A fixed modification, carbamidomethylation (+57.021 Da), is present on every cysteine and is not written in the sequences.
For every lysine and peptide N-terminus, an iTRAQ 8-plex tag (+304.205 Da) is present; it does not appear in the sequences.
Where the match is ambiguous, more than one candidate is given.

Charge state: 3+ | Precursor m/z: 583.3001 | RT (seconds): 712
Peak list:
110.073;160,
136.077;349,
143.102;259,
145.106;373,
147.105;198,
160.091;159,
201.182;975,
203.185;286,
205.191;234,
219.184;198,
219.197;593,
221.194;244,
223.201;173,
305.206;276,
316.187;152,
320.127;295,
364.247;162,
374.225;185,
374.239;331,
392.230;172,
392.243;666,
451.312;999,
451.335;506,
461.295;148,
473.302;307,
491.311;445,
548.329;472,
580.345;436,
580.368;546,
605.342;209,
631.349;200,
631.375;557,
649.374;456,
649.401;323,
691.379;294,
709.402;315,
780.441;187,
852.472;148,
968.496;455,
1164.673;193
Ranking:
- SVGTFGDAEEK - 0.99
Monoisotopic mass: 1746.9250 Da; Bond coverage: 8 of 10; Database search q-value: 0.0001; From protein: Chalcone-flavonone isomerase family protein (CHI-II, A0A0B5HBM1); Species: Arachis hypogaea; Residues whose order the peaks leave open: F5-D7
Explained peaks:
451.31: y_1
392.24: b_1
631.38: b_4-H2O
580.37: y_2
548.33: b_3
649.37: b_4
968.50: b_7
491.31: b_2
709.40: y_3
473.30: b_2-H2O
691.38: y_3-H2O
780.44: y_4
364.25: a_1

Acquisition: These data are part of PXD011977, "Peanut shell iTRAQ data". The origin of the sample is Arachis hypogaea. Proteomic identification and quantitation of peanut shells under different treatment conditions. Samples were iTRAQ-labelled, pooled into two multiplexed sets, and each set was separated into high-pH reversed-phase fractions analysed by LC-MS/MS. Sample conditions: run type: fraction series; material: shell; extract: high-pH reversed-phase peptide fraction; itraq channels: mixed treatment conditions. The enzyme used for digestion was trypsin. Instrument for these spectra: TripleTOF 5600.